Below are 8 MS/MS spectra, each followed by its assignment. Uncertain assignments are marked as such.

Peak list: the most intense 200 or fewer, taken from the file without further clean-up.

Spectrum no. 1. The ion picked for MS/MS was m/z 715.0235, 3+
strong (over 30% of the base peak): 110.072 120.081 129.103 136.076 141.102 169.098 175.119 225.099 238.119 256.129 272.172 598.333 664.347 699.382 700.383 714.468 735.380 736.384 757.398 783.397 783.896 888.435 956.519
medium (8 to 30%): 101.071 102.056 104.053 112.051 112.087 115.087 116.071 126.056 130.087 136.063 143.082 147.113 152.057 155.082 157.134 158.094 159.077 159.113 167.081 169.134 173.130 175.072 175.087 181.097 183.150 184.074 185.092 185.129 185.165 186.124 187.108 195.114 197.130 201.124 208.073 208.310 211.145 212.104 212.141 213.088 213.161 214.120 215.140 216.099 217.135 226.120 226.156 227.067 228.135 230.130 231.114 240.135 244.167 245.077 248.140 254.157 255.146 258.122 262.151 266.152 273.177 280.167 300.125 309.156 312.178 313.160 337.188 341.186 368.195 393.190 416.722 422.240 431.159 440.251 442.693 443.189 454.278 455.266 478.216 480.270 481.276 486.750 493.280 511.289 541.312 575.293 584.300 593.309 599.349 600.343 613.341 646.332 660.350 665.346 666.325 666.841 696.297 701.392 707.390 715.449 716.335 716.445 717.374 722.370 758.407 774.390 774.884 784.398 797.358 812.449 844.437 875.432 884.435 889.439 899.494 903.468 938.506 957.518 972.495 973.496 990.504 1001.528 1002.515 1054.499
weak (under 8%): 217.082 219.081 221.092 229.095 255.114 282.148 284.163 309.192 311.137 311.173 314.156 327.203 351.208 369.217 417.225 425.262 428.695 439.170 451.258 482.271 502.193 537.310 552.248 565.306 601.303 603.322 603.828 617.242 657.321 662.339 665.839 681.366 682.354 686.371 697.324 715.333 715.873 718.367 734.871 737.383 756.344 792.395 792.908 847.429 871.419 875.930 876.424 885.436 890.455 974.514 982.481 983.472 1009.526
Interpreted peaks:
y1 +R	175.12
y2 +P	272.17
y3 +S[+79.9663]	439.17
y4 +I	552.25
y7 +TGS	797.36
y10 +GSL	1054.50
b2 +SH	225.10
b4 +PA	393.19
b6 +SI	593.31
b7 +A	664.35
b8 +A	735.38
b8^2+	368.20
b9^2+ +P	416.72
b10 +A	903.47
b11 +S	990.50
y1-17	158.09
y2-17	255.15
y4-98	454.28
y5-98	541.31
y5-18^2+	311.14
y6-98	598.33
y7-98	699.38
y9-98	899.49
y10-98	956.52
b6-18	575.29
b7-18	646.33
b8-18	717.37
b11-18	972.50
b11-18^2+	486.75
a8	707.39
int. PAS-18	238.12
int. AAP	240.14
int. PAS	256.13
int. AAPA	311.17
int. PASI	369.22
int. PASIA	440.25
int. PASIAA	511.29
immonium H	110.07
immonium R-17	112.09
y2 M+1	273.18
b9^2+ M+1	417.23
b7 M+1	665.35
y7-98 M+1	700.38
y7-98 M+2	701.39
b8 M+1	736.38
b8 M+2	737.38
y10-98 M+1	957.52
b11-18 M+1	973.50
Proposed sequence: SHPASIAAPASVGSLTGSIS[+79.9663]PR
Chance of being right: 85%
Other candidates: SHPASIAAPASVGSLTGS[+79.9663]ISPR (prob. 15%)
The site of the modification is ambiguous.
Monoisotopic mass: 2142.0470 Da
Backbone bonds with an ion: 14 of 21
Species: Neurospora crassa

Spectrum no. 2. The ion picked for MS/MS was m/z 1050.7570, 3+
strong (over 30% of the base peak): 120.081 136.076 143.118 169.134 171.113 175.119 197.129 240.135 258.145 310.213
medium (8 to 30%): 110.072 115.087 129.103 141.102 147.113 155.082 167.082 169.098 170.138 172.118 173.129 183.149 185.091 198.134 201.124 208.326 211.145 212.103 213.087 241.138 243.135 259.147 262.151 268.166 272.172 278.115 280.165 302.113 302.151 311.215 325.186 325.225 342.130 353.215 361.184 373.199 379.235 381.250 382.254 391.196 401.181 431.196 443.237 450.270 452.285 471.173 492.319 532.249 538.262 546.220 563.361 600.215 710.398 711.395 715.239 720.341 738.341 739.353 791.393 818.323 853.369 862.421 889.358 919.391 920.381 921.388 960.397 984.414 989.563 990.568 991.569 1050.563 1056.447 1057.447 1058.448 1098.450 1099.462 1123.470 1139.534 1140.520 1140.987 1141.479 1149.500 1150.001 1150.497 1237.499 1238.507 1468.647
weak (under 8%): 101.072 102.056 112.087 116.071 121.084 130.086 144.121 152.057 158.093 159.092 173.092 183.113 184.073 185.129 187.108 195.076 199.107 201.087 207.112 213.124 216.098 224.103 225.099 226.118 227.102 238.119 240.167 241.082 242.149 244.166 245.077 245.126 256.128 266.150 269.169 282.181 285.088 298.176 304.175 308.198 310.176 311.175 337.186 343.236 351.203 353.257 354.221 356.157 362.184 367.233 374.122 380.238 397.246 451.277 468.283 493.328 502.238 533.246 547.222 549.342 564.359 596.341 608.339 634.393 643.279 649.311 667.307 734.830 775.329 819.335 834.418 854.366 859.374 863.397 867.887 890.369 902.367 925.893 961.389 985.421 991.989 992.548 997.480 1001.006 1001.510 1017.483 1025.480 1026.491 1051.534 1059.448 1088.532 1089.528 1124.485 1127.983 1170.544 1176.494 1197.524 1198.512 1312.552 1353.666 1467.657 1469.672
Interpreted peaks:
y1 +R	175.12
y2 +S	262.15
y3 +E	391.20
y4 +F	538.26
y5 +E	667.31
y6 +A	738.34
y7 +D	853.37
y8 +M	984.41
y9 +N	1098.45
y10 +V	1197.52
y11 +D	1312.55
b2 +RF	304.18
b3 +S[+79.9663]	471.17
b4 +E	600.22
b6 +FA	818.32
b7 +A	889.36
b8 +A	960.40
b9 +Y	1123.47
b10 +N	1237.50
y1-17	158.09
y2-17	245.13
b3-98	373.20
b4-98	502.24
b5-98	649.31
b6-98	720.34
b7-98	791.39
b8-98	862.42
b9-98	1025.48
b10-98	1139.53
int. PDE	342.13
int. FAAA	361.18
int. DEE	374.12
int. PDEEED	715.24
immonium E	102.06
immonium R-17	112.09
immonium F	120.08
immonium Y	136.08
immonium F M+1	121.08
int. FAAA M+1	362.18
y7 M+1	854.37
b7 M+1	890.37
y8 M+1	985.42
b9-98 M+1	1026.49
y9 M+1	1099.46
b10 M+1	1238.51
Proposed sequence: RFS[+79.9663]EFAAAYNPDEEEDVNMDAEFESR at M+2
Chance of being right: 98%
Other candidates: none close
Monoisotopic mass: 3147.2441 Da
Backbone bonds with an ion: 19 of 25
Species: Neurospora crassa

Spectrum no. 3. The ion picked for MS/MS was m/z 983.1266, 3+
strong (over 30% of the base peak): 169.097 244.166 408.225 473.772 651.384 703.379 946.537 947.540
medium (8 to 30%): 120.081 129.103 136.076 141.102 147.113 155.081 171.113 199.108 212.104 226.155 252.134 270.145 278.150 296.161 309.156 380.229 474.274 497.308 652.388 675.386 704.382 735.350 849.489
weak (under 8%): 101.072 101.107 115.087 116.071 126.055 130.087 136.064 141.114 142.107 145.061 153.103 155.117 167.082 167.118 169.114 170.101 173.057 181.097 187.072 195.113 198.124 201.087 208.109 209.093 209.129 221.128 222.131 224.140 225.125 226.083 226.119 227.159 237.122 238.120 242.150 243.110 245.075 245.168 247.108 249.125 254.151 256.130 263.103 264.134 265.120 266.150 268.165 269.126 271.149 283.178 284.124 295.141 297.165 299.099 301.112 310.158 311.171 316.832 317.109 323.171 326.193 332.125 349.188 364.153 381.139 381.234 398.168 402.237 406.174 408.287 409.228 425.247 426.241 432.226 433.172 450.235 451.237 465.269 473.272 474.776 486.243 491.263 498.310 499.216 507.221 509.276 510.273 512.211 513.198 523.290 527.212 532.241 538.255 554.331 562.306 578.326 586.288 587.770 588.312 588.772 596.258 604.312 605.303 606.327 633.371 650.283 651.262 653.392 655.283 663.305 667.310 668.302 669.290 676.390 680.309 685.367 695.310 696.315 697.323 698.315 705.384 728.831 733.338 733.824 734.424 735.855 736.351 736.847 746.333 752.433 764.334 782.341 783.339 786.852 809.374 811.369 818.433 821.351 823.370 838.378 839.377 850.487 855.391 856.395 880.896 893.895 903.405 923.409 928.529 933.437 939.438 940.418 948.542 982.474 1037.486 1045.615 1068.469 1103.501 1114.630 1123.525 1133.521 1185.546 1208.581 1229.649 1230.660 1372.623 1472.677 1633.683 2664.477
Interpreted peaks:
y1 +K	147.11
y2 +P	244.17
y5 +PGV	497.31
y6 +G	554.33
y7 +P	651.38
y7^2+	326.19
y8 +T	752.43
y9 +P	849.49
y9^2+	425.25
y10 +P	946.54
y10^2+	473.77
y11 +V	1045.62
b2 +AP	169.10
b3 +T	270.15
b6 +PNG	538.26
b7 +E	667.31
b9 +NG	838.38
b12 +KNQ	1208.58
b14 +YT	1472.68
y1-18	129.10
y1-17	130.09
y2-18	226.16
y8-18	734.42
y10-18	928.53
y12-98	1114.63
y13-98	1229.65
b3-18	252.13
b4-18	349.19
b7-17	650.28
b9-17	821.35
b11-17^2+	532.24
a2	141.10
a3	242.15
int. PG	155.08
int. PP-28	167.12
int. PT-28	171.11
int. PT-18	181.10
int. GE	187.07
int. PP	195.11
int. PT	199.11
int. PN	212.10
int. TF-28	221.13
int. YT-28	237.12
int. TPG-18	238.12
int. NQ	243.11
int. YT-18	247.11
int. TF	249.13
int. PGV	254.15
int. TPG	256.13
int. FD	263.10
int. YT	265.12
int. PNG	269.13
int. PTP-18	278.15
int. PTP	296.16
int. PGPG	309.16
int. GPGV	311.17
int. TFD	364.15
int. PNGE	398.17
int. NQY	406.17
int. PGPGV	408.23
int. PPTPG	450.24
int. NQYT	507.22
int. PNGEN	512.21
int. YTFD	527.21
immonium Q	101.07
immonium K	101.11
immonium F	120.08
immonium Y	136.08
a2 M+1	142.11
b2 M+1	170.10
int. TF-28 M+1	222.13
y2-18 M+1	227.16
y2 M+1	245.17
b3 M+1	271.15
int. PTP M+1	297.17
int. PGPG M+1	310.16
int. PGPGV M+1	409.23
int. PPTPG M+1	451.24
y10^2+ M+1	474.27
y10^2+ M+2	474.78
y5 M+1	498.31
y7 M+1	652.39
y7 M+2	653.39
b9 M+1	839.38
y9 M+1	850.49
y10 M+1	947.54
y10 M+2	948.54
y13-98 M+1	1230.66
Proposed sequence: APTPNGENGKNQYTFDS[+79.9663]VPPTPGPGVPK at M+1
Chance of being right: 50%
Other candidates: APTPNGENGKNQYT[+79.9663]FDSVPPTPGPGVPK at M+1 (prob. 25%); APTPN[+0.9840]GENGKNQYTFDS[+79.9663]VPPTPGPGVPK (prob. 10%); APTPNGEN[+0.9840]GKNQYTFDS[+79.9663]VPPTPGPGVPK (prob. 5%)
Species: Neurospora crassa

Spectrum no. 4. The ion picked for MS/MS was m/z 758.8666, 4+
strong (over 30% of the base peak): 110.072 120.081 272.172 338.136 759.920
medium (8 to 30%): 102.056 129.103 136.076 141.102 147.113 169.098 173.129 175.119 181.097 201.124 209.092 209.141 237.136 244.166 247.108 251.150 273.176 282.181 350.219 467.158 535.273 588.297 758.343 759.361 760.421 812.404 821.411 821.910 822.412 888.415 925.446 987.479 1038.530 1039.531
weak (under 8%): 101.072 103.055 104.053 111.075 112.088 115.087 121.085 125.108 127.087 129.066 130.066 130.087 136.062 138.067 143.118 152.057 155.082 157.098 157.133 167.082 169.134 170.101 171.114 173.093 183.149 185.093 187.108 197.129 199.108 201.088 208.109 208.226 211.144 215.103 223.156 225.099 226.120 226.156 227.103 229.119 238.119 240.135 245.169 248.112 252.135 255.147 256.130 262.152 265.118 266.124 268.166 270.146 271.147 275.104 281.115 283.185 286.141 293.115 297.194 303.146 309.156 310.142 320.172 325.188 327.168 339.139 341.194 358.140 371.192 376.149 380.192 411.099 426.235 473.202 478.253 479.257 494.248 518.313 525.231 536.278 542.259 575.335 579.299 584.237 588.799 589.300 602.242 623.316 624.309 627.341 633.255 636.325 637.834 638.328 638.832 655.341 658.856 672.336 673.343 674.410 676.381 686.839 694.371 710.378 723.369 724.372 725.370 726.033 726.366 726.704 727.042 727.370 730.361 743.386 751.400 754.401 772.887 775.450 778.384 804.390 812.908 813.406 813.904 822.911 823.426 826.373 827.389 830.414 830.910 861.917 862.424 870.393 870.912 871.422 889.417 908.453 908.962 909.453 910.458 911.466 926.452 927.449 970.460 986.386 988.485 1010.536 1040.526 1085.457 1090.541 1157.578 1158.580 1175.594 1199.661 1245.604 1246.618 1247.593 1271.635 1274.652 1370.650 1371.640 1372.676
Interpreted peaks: none
Proposed sequence: none found

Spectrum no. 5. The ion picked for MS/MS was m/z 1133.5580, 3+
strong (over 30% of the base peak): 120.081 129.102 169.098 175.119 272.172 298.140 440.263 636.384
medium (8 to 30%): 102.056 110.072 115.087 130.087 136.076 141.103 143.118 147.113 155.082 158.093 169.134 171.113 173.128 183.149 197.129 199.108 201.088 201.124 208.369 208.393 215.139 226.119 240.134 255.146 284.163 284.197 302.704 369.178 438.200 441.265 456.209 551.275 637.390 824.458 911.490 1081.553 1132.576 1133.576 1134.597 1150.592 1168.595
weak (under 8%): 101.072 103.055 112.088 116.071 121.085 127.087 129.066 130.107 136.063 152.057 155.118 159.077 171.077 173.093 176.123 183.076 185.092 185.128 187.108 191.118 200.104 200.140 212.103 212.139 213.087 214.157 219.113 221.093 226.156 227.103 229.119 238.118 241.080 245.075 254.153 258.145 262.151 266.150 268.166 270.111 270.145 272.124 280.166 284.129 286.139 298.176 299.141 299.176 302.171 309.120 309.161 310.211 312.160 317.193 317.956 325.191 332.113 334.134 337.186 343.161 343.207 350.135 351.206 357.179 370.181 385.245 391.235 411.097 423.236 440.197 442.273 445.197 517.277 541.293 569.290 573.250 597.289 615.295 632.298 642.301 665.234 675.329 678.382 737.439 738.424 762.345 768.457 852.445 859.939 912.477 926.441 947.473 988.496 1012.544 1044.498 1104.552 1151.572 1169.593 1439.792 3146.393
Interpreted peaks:
y1 +R	175.12
y2 +P	272.17
y3 +A	343.21
y4 +P	440.26
y6 +PV	636.38
y7 +T	737.44
y8 +S	824.46
y9 +S	911.49
y10 +T	1012.54
b2 +GI	171.11
b3 +I	284.20
b4 +T	385.25
b6 +DD	615.30
y1-17	158.09
y2-17	255.15
y4-17	423.24
y11-98	1081.55
y11-98^2+	541.29
y12-98	1168.60
b6-18	597.29
a2	143.12
int. PA-28	141.10
int. AS	159.08
int. PA	169.10
int. PV-28	169.13
int. AE-28	173.09
int. SI-28	173.13
int. AE-18	183.08
int. AF-28	191.12
int. PV	197.13
int. TP	199.11
int. AE	201.09
int. SI	201.12
int. IT	215.14
int. AF	219.11
int. PAP	266.15
int. VPA	268.17
int. AEA	272.12
int. TPV-18	280.17
int. SIT-18	284.16
int. STP	286.14
int. PAE	298.14
int. TPV	298.18
int. SIT	302.17
int. FDS	350.14
int. PAEA	369.18
int. PAEAS	456.21
int. PAEASL	569.29
immonium E	102.06
immonium R-17	112.09
immonium F	120.08
immonium F M+1	121.09
y1 M+1	176.12
int. PAE M+1	299.14
int. PAEA M+1	370.18
y4 M+1	441.27
y6 M+1	637.39
y12-98 M+1	1169.59
Proposed sequence: GIITDDAFDSITSLLPAEASLSS[+79.9663]TSSTPVPAPR at M+2
Chance of being right: 35%
Other candidates: GIITDDAFDSITSLLPAEASLSST[+79.9663]SSTPVPAPR at M+2 (prob. 20%); GIITDDAFDSITSLLPAEASLS[+79.9663]STSSTPVPAPR at M+2 (prob. 5%)
The site of the modification is ambiguous.

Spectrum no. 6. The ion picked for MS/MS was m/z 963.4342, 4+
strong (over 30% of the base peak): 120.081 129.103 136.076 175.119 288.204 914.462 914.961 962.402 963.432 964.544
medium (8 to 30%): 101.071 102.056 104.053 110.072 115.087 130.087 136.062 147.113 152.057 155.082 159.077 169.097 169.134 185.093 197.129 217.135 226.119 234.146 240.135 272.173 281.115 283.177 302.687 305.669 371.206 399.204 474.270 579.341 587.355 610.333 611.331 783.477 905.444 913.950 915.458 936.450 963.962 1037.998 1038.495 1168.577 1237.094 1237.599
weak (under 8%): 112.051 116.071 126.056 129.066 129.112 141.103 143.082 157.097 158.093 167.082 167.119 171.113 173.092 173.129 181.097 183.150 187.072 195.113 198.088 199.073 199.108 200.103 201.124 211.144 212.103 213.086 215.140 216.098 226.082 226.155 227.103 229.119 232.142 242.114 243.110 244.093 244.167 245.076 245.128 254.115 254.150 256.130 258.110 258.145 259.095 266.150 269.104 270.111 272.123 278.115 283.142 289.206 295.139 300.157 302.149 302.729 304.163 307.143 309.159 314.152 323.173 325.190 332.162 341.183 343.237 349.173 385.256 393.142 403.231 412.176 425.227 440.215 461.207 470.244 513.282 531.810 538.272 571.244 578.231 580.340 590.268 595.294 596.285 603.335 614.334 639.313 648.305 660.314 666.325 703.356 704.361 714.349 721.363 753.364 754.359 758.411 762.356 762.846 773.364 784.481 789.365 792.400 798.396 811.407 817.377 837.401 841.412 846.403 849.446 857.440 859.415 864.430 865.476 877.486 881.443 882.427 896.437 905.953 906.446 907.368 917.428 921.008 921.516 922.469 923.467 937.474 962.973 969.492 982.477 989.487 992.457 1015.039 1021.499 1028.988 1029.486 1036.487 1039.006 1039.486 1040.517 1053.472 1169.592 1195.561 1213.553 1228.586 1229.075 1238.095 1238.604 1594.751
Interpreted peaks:
y1 +R	175.12
y2 +E	304.16
y4 +PH	538.27
y5 +G	595.29
y6 +A	666.33
y7 +S	753.36
y9 +TQ	982.48
y13^2+	648.31
y20^2+	1038.00
y24^2+	1237.09
b2 +GA	129.07
b3 +S	216.10
y1-17	158.09
y20-18^2+	1028.99
y24-17^2+	1228.59
b3-18	198.09
b4-18	295.14
a2	101.07
int. AGP	226.12
int. ASP	256.13
int. EGA	258.11
int. IEG	300.16
int. PGF	302.15
int. PPQ	323.17
int. PPGF	399.20
int. PM[+15.9949]AFD	578.23
immonium E	102.06
immonium M	104.05
immonium H	110.07
immonium F	120.08
immonium R	129.11
immonium Y	136.08
y20-18^2+ M+1	1029.49
y20^2+ M+1	1038.50
y20^2+ M+2	1039.01
y24^2+ M+1	1237.60
y24^2+ M+2	1238.10
y24^2+ M+3	1238.60
Proposed sequence: GASPM[+15.9949]AFDY[+79.9663]NQVPPGFPPQSQIEGAQGTQSAGPHER at M+1
Chance of being right: 70%
Other candidates: GAS[+79.9663]PM[+15.9949]AFDYNQVPPGFPPQSQIEGAQGTQSAGPHER at M+1 (prob. 10%)
The site of the modification is ambiguous.
Species: Neurospora crassa

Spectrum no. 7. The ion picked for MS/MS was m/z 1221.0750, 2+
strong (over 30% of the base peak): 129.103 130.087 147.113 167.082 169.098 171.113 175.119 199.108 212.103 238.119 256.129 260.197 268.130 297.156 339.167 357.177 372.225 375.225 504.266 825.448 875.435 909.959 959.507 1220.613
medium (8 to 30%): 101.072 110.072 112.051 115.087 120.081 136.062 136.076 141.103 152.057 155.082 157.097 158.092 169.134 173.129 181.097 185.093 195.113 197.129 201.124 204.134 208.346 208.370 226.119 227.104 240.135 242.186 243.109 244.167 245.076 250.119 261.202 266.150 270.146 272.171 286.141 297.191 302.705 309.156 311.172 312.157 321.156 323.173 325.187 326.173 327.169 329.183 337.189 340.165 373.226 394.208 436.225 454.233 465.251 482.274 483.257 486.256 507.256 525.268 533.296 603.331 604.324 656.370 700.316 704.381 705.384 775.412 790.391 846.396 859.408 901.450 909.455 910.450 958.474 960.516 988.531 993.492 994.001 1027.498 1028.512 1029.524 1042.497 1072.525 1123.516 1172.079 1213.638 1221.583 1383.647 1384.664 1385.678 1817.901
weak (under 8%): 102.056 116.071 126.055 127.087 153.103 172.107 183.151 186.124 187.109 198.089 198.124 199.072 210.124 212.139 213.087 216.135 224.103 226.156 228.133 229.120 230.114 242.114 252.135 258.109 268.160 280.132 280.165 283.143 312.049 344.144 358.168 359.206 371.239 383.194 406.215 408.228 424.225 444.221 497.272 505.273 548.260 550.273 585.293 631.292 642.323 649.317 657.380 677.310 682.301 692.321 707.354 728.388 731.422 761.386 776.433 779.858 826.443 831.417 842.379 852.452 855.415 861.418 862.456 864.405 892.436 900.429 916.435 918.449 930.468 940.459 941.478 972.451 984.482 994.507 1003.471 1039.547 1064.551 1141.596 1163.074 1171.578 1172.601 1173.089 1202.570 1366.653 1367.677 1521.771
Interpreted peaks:
y1 +K	147.11
y2 +L	260.20
y3 +D	375.23
y4 +E	504.27
y5 +V	603.33
y6 +T	704.38
y7 +A	775.41
y8 +S	862.46
y9 +P	959.51
y19^2+	1042.50
b2 +TP	199.11
b3 +S	286.14
b4 +A	357.18
b5 +P	454.23
b6 +A	525.27
b10	958.47
b11 +N	1072.53
y1-18	129.10
y1-17	130.09
y2-18	242.19
y4-18	486.26
y14-98	1521.77
y14-98^2+	761.39
y17-98	1817.90
y17-98^2+	909.46
y19-98^2+	993.49
b2-18	181.10
b3-18	268.13
b4-18	339.17
b5-18	436.23
b6-18	507.26
b10-18	940.46
b13-17^2+	649.32
b20-98^2+	984.48
a2	171.11
a4	329.18
a6	497.27
prec-98^2+	1171.58
int. PSA-18	238.12
int. APA	240.14
int. PSA	256.13
int. PAP	266.15
int. PAQ	297.16
int. SAPA	327.17
int. APAP	337.19
int. VED	344.14
int. PAQHN	548.26
int. PSATVE	585.29
immonium Q	101.07
immonium E	102.06
immonium H	110.07
y2 M+1	261.20
y4 M+1	505.27
y6 M+1	705.38
y17-98^2+ M+1	909.96
y9 M+1	960.52
y19-98^2+ M+1	994.00
y19-98^2+ M+2	994.51
prec-98^2+ M+1	1172.08
Proposed sequence: TPSAPAPAQHNELS[+79.9663]PSATVEDLK at M+1
Chance of being right: 99%
Other candidates: none close
Monoisotopic mass: 2439.1319 Da
Backbone bonds with an ion: 16 of 22
Species: Neurospora crassa

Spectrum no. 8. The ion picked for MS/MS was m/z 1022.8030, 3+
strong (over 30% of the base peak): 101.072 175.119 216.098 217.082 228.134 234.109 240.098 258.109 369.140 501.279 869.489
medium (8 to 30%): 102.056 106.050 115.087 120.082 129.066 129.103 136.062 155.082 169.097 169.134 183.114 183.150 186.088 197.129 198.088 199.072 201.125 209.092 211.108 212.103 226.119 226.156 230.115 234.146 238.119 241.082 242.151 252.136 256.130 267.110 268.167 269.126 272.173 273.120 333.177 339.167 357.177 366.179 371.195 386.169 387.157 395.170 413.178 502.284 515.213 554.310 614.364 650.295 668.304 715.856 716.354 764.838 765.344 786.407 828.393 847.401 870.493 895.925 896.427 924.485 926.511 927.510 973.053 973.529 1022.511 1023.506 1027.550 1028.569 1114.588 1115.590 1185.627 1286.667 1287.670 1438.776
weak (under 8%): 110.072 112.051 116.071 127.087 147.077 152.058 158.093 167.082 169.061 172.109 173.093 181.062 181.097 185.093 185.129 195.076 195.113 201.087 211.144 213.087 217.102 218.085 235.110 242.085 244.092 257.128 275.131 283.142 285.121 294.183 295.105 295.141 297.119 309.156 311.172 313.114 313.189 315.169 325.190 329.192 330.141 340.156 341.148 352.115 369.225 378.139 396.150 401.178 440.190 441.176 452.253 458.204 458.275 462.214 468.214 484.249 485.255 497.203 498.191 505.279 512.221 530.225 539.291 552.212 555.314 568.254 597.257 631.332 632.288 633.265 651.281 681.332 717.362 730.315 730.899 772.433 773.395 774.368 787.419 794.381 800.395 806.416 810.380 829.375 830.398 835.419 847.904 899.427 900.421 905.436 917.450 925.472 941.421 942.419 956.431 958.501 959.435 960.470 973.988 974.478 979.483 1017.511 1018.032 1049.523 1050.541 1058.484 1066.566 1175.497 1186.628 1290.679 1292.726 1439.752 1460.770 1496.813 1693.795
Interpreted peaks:
y1 +S	106.05
y2 +Q	234.11
y3 +V	333.18
y8	960.47
b2 +GQ	186.09
b3 +S	273.12
b4 +G	330.14
b5 +Q	458.20
b9	828.39
b10 +M	959.44
y2-18	216.10
y2-17	217.08
y3-18	315.17
y7-18	829.38
b2-17	169.06
b4-17	313.11
b5-18	440.19
b5-17	441.18
b6-17	498.19
b7-18	568.25
b9-18	810.38
b10-18	941.42
a2	158.09
a9	800.40
int. GAE-18	240.10
int. GAE	258.11
int. PVA	268.17
int. ALQ	313.19
int. QEV-18	339.17
int. QEV	357.18
int. LQE	371.20
int. QEQ	386.17
int. QSGQ	401.18
int. QEQE	515.21
int. PVADR	539.29
immonium Q	101.07
immonium E	102.06
y2-18 M+1	217.10
y2-17 M+1	218.09
y2 M+1	235.11
b10-18 M+1	942.42
Proposed sequence: GQSGQGAELMPVADRPSTAT[+79.9663]ALQEQEVQS at M+1
Chance of being right: 40%
Other candidates: GQSGQGAELMPVADRPS[+79.9663]TATALQEQEVQS at M+1 (prob. 25%); GQSGQGAELMPVADRPST[+79.9663]ATALQEQEVQS at M+1 (prob. 20%)
The site of the modification is ambiguous.
Species: Neurospora crassa

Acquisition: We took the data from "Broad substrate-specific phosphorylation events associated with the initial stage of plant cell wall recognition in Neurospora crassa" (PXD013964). The sample comes from Neurospora crassa. The peptides come from proteins digested with trypsin. The instrument was Q Exactive.